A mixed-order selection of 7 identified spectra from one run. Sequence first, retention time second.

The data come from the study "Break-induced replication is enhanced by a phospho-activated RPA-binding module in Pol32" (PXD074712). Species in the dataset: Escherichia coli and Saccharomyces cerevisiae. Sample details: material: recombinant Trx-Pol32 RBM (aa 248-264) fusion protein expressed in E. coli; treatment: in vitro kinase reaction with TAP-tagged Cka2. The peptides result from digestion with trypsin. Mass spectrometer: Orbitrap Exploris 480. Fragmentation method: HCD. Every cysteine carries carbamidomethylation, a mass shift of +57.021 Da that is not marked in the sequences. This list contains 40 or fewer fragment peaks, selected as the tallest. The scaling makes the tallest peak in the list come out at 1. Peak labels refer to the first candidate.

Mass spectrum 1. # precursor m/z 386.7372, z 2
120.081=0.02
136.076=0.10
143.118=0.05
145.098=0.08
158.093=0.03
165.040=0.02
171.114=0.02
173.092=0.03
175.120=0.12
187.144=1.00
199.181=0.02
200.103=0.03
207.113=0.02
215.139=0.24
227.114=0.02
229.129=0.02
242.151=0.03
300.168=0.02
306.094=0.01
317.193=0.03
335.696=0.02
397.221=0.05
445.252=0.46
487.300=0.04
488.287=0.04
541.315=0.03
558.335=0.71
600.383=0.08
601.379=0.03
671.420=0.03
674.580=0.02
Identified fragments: 175.120 [y1 +R]; 317.193 [y3 +AA]; 445.252 [y5 +GA]; 558.335 [y6 +L]; 671.420 [y7 +L]; 215.139 [b2 +TL]; 158.093 [y1-NH3]; 229.129 [y2-NH3]; 300.168 [y3-NH3]; 187.144 [a2]; 143.118 [internal LG-CO]; 171.114 [internal LG]; 200.103 [internal GAA]; 242.151 [internal LGA]
Leading candidate: TLLGAAAR
Match probability: 0.98
Could also be: n/a
Recorded at 22.3 min

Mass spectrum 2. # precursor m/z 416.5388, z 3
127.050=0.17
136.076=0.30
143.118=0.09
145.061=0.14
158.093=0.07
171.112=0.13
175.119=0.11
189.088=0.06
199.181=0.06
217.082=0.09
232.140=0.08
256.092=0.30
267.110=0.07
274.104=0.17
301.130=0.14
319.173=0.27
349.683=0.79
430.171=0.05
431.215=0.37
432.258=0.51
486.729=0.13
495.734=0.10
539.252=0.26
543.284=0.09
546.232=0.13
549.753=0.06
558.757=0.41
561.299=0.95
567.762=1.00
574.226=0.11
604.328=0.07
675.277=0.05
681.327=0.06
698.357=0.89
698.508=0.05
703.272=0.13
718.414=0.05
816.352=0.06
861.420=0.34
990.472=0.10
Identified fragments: 175.119 [y1 +R]; 232.140 [y2 +G]; 319.173 [y3 +S]; 432.258 [y4 +L]; 561.299 [y5 +E]; 698.357 [y6 +H]; 349.683 [y6^2+]; 861.420 [y7 +Y]; 431.215 [y7^2+]; 990.472 [y8 +E]; 495.734 [y8^2+]; 539.252 [y9^2+ +S]; 567.762 [y10^2+ +G]; 171.112 [b2 +IG]; 816.352 [b7]; 158.093 [y1-NH3]; 543.284 [y5-H2O]; 681.327 [y6-NH3]; 486.729 [y8-H2O^2+]; 558.757 [y10-H2O^2+]; 143.118 [a2]; 127.050 [internal GS-H2O]; 145.061 [internal GS]; 189.088 [internal SE-CO]; 217.082 [internal SE]; 256.092 [internal GSE-H2O]; 267.110 [internal HE]; 274.104 [internal GSE]; 301.130 [internal YH]; 430.171 [internal EYH]; 136.076 [imm(Y)]
Leading candidate: IGSEYHELSGR
Match probability: 0.99
Could also be: n/a
Recorded at 19.9 min

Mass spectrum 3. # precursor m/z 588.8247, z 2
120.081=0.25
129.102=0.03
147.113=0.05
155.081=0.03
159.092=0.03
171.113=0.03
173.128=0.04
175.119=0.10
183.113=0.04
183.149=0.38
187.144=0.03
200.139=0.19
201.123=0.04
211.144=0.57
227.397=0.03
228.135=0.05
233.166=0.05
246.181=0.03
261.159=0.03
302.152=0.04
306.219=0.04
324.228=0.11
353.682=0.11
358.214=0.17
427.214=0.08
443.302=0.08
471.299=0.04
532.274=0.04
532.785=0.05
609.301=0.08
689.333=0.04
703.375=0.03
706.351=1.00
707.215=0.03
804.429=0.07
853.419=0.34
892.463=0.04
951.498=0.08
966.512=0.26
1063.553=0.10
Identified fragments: 175.119 [y1 +R]; 609.301 [y5]; 706.351 [y6 +P]; 353.682 [y6^2+]; 853.419 [y7 +F]; 427.214 [y7^2+]; 966.512 [y8 +L]; 1063.553 [y9 +P]; 211.144 [b2 +LP]; 324.228 [b3 +L]; 471.299 [b4 +F]; 689.333 [y6-NH3]; 306.219 [b3-H2O]; 183.149 [a2]; 443.302 [a4]; 155.081 [internal PG]; 233.166 [internal LF-CO]; 261.159 [internal LF]; 302.152 [internal FPG]; 358.214 [internal PLF]; 120.081 [imm(F)]
Leading candidate: LPLFPGFTER
Match probability: 0.99
Could also be: n/a
Recorded at 47.4 min

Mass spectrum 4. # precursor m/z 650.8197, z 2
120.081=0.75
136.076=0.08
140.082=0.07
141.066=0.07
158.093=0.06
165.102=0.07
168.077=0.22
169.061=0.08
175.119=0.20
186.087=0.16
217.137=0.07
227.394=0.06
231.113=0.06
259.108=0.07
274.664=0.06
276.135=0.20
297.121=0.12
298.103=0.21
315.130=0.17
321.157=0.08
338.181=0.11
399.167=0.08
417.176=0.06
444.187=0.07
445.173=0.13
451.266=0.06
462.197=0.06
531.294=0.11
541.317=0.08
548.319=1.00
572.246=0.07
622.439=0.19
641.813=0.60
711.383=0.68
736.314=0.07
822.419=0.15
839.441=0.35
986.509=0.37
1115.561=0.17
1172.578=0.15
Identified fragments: 175.119 [y1 +R]; 338.181 [y2 +Y]; 451.266 [y3 +I]; 548.319 [y4 +P]; 711.383 [y5 +Y]; 839.441 [y6 +Q]; 986.509 [y7 +F]; 1115.561 [y8 +E]; 1172.578 [y9 +G]; 186.087 [b2 +QG]; 315.130 [b3 +E]; 462.197 [b4 +F]; 321.157 [y2-NH3]; 531.294 [y4-NH3]; 822.419 [y6-NH3]; 168.077 [b2-H2O]; 169.061 [b2-NH3]; 297.121 [b3-H2O]; 298.103 [b3-NH3]; 444.187 [b4-H2O]; 445.173 [b4-NH3]; 572.246 [b5-H2O]; 158.093 [a2]; 641.813 [p-H2O^2+]; 276.135 [internal FQ]; 120.081 [imm(F)]; 136.076 [imm(Y)]
Leading candidate: QGEFQYPIYR
Match probability: 0.99
Could also be: n/a
Recorded at 34.4 min

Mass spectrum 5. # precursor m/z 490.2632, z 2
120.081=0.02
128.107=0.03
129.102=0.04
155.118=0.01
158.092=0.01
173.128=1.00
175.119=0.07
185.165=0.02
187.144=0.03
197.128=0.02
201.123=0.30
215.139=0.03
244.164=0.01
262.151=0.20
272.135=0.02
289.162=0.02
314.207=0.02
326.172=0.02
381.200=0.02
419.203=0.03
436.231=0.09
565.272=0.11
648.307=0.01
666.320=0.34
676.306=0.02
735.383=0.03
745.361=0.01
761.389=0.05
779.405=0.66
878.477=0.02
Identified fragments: 175.119 [y1 +R]; 289.162 [y2 +N]; 436.231 [y3 +F]; 565.272 [y4 +E]; 666.320 [y5 +T]; 779.405 [y6 +L]; 878.477 [y7 +V]; 201.123 [b2 +TV]; 314.207 [b3 +L]; 158.092 [y1-NH3]; 272.135 [y2-NH3]; 419.203 [y3-NH3]; 648.307 [y5-H2O]; 761.389 [y6-H2O]; 381.200 [y6-H2O^2+]; 173.128 [a2]; 187.144 [internal LT-CO]; 197.128 [internal LT-H2O]; 215.139 [internal LT]; 120.081 [imm(F)]
Leading candidate: TVLTEFNR
Match probability: 0.99
Could also be: n/a
Recorded at 28.4 min

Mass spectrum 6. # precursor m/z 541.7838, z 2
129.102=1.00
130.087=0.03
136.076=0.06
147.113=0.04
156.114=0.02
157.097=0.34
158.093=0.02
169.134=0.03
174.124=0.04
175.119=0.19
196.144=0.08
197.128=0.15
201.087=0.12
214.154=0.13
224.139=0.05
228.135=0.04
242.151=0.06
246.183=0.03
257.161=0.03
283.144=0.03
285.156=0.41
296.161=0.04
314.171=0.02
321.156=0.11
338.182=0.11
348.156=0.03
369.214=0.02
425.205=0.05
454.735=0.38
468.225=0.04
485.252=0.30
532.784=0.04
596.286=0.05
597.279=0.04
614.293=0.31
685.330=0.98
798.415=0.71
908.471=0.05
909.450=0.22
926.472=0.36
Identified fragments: 175.119 [y1 +R]; 338.182 [y2 +Y]; 485.252 [y3 +F]; 614.293 [y4 +E]; 685.330 [y5 +A]; 798.415 [y6 +L]; 926.472 [y7 +Q]; 157.097 [b2 +GV]; 285.156 [b3 +Q]; 158.093 [y1-NH3]; 321.156 [y2-NH3]; 468.225 [y3-NH3]; 596.286 [y4-H2O]; 909.450 [y7-NH3]; 454.735 [y7-H2O^2+]; 129.102 [a2]; 257.161 [a3]; 532.784 [p-H2O^2+]; 201.087 [internal AE]; 214.154 [internal QL-CO]; 228.135 [internal VQ]; 242.151 [internal QL]; 296.161 [internal LAE-H2O]; 314.171 [internal LAE]; 348.156 [internal AEF]; 136.076 [imm(Y)]
Leading candidate: GVQLAEFYR
Match probability: 0.99
Could also be: n/a
Recorded at 35.3 min

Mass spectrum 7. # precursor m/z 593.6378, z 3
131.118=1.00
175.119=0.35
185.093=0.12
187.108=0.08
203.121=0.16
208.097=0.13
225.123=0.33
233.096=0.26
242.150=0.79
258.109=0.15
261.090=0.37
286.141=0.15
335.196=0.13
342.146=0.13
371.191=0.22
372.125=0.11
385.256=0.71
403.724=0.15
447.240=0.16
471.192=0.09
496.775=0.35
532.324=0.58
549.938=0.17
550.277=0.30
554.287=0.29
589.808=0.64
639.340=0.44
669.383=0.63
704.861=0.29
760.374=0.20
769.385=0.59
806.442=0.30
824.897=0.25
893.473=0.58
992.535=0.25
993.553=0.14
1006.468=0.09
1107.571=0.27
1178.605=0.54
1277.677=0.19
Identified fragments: 175.119 [y1 +R]; 385.256 [y3 +PL]; 532.324 [y4 +F]; 669.383 [y5 +H]; 335.196 [y5^2+]; 806.442 [y6 +H]; 403.724 [y6^2+]; 893.473 [y7 +S]; 447.240 [y7^2+]; 992.535 [y8 +V]; 496.775 [y8^2+]; 1107.571 [y9 +D]; 554.287 [y9^2+]; 1178.605 [y10 +A]; 589.808 [y10^2+]; 1277.677 [y11 +V]; 639.340 [y11^2+]; 704.861 [y12^2+ +M]; 769.385 [y13^2+ +E]; 242.150 [b2 +LQ]; 371.191 [b3 +E]; 760.374 [y13-H2O^2+]; 824.897 [y14-NH3^2+]; 225.123 [b2-NH3]; 187.108 [internal VS]; 233.096 [internal EM-CO]; 258.109 [internal QE]; 261.090 [internal EM]; 286.141 [internal VAD]
Leading candidate: LQEMVADVSHHFPLR
Match probability: 0.99
Could also be: n/a
Recorded at 33.2 min